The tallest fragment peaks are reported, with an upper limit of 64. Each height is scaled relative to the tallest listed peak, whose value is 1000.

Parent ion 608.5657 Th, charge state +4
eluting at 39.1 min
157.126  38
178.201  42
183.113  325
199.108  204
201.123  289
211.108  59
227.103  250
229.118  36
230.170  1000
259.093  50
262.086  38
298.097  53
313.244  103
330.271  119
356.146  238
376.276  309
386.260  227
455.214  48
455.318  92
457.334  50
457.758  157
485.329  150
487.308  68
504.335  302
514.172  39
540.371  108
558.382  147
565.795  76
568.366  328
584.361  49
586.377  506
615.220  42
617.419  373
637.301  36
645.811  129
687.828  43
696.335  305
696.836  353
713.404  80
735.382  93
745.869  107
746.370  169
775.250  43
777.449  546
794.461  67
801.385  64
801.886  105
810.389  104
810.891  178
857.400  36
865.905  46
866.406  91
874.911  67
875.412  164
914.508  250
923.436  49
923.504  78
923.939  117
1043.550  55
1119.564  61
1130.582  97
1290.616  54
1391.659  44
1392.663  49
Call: EVK[+229.1629]PEEVTC[+57.0215]SEHC[+57.0215]LQK[+229.1629]
Confidence: 99%
PTMs: a TMT 6/10/11-plex tag on K3, carbamidomethylation on C9, carbamidomethylation on C13 and a TMT 6/10/11-plex tag on K16 | Monoisotopic mass: 2430.2289 Da | Matched intensity: 83% | Source protein: Mitochondrial import inner membrane translocase subunit Tim9 (Timm9, Q9WV98) | Protein positions: 40-55 | Observed mass: 2430.234 Da | Residues whose order the peaks leave open: E1-V2
Interpreted peaks: tag ion = 230.170, y4 = 777.449, b3 = 586.377, y3 = 617.419, y9 2+ isotope = 696.836, b3-H2O = 568.366, y1 = 376.276, y9 2+ = 696.335, y2 = 504.335, a2 = 201.123, int. PE = 227.103, y5 = 914.508, int. PEE = 356.146, int. PE-CO = 199.108, y11 2+ isotope = 810.891, y10 2+ isotope = 746.370, y5 2+ = 457.758, a3 = 558.382, y8 2+ = 645.811, y10 2+ = 745.869, y11-H2O 2+ isotope = 801.886, y11 2+ = 810.389, y7 = 1130.582, int. K[+229.1629]P = 455.318, y12-NH3 2+ = 866.406, int. K[+229.1629]PEE = 713.404, b6-H2O = 923.504, y7 2+ = 565.795, y2-NH3 = 487.308, y12 2+ = 874.911, b5-H2O = 794.461, y11-H2O 2+ = 801.385, b2-H2O = 211.108, y6 = 1043.550, y8 = 1290.616, int. HC[+57.0215] = 298.097, int. EE = 259.093, int. VK[+229.1629] = 457.334, y13 2+ = 923.436, int. K[+229.1629]PE = 584.361, y9 isotope = 1392.663, int. PEEV = 455.214, y12-H2O 2+ = 865.905, y9 = 1391.659, y9-NH3 2+ = 687.828, int. C[+57.0215]SEH = 514.172, int. TC[+57.0215] = 262.086, y8-NH3 2+ = 637.301, b2 = 229.118

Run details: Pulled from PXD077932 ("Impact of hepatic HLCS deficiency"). The analysed material came from Mus musculus. Liver lysed in 8 M urea/TEAB, digested with LysC and trypsin, TMT 10-plex labelled, basic pH reverse-phase fractionation into 24 fractions, each run 2 h on Easy nLC 1200 with Orbitrap Fusion Lumos, HCD MS2. Digestion: trypsin. Fragmentation was carried out by HCD, with Orbitrap Fusion Lumos as the instrument.